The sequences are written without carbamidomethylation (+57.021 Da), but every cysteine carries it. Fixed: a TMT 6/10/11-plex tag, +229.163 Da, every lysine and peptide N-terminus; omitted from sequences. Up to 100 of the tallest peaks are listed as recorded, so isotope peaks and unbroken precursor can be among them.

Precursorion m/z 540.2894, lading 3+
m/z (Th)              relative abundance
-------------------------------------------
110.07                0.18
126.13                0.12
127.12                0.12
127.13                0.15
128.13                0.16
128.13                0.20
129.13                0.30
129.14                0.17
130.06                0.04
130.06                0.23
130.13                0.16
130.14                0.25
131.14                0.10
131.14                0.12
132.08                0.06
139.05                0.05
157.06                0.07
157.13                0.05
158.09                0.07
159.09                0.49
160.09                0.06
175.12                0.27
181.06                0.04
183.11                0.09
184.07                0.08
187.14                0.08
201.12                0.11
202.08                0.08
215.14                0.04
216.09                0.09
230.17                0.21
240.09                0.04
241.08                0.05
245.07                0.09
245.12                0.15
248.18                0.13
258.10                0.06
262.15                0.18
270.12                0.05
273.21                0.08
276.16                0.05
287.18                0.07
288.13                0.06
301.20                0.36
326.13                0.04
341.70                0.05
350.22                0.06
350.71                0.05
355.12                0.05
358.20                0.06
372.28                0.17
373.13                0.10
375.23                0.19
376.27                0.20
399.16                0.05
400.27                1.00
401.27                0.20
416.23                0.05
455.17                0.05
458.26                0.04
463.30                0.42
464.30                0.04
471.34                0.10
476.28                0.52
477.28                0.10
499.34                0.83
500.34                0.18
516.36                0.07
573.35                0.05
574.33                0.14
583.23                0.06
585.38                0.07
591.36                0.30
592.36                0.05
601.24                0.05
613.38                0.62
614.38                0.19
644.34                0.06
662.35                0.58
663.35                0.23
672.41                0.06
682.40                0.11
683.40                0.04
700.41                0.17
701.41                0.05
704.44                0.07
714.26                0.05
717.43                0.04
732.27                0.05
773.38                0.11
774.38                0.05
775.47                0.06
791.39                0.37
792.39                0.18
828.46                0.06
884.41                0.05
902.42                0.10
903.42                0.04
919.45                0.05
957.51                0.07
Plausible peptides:
- AVVNSQEWTLSR (near certain)
Modified residues: only the fixed ones; Calculated monoisotopic mass: 1617.8678 Da; Error: -13.2 ppm; Intensity explained: 77%; Backbone bonds with an ion: 11 of 11; Protein match: Arf-GAP with GTPase, ANK repeat and PH domain-containing protein 2 (Agap2, Q3UHD9); Protein positions: 385-396; Precursor neutral mass: 1617.846 Da; Order taken from the database: none
Peak labels:
* 126.13 = reporter ion
* 127.12 = reporter ion
* 127.13 = reporter ion
* 128.13 = reporter ion
* 128.13 = reporter ion
* 129.13 = reporter ion
* 129.14 = reporter ion
* 130.13 = reporter ion
* 130.14 = reporter ion
* 131.14 = reporter ion
* 131.14 = reporter ion
* 158.09 = y1-NH3
* 159.09 = imm. W
* 160.09 = imm. W 13C
* 175.12 = y1
* 183.11 = internal LS-H2O
* 184.07 = internal NS-H2O
* 187.14 = internal TL-CO
* 201.12 = internal LS
* 202.08 = internal NS
* 215.14 = internal TL
* 216.09 = internal SQ
* 230.17 = tag ion
* 240.09 = internal QE-H2O
* 245.12 = y2-NH3
* 258.10 = internal QE
* 262.15 = y2
* 270.12 = internal WT-H2O
* 273.21 = a1
* 288.13 = internal WT
* 301.20 = b1
* 358.20 = y3-NH3
* 372.28 = a2
* 375.23 = y3
* 400.27 = b2
* 401.27 = b2 13C
* 458.26 = y4-H2O
* 471.34 = a3
* 476.28 = y4
* 477.28 = y4 13C
* 499.34 = b3
* 500.34 = b3 13C
* 585.38 = a4
* 613.38 = b4
* 614.38 = b4 13C
* 644.34 = y5-H2O
* 662.35 = y5
* 663.35 = y5 13C
* 672.41 = a5
* 682.40 = b5-H2O
* 683.40 = b5-H2O 13C
* 700.41 = b5
* 701.41 = b5 13C
* 773.38 = y6-H2O
* 774.38 = y6-H2O 13C
* 791.39 = y6
* 792.39 = y6 13C
* 828.46 = b6
* 902.42 = y7-NH3
* 903.42 = y7-NH3 13C
* 919.45 = y7
* 957.51 = b7

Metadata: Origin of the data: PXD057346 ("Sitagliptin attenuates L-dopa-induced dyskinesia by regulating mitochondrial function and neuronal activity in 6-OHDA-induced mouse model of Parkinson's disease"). The specimen is from Mus musculus. Experimental condition: run type: fraction series; material: striatum; mixed conditions: vehicle + L-dopa and sitagliptin + L-dopa; fraction: fraction 01. Peptides were generated by digestion with trypsin. The instrument was Orbitrap Exploris 240, and the fragmentation method was HCD.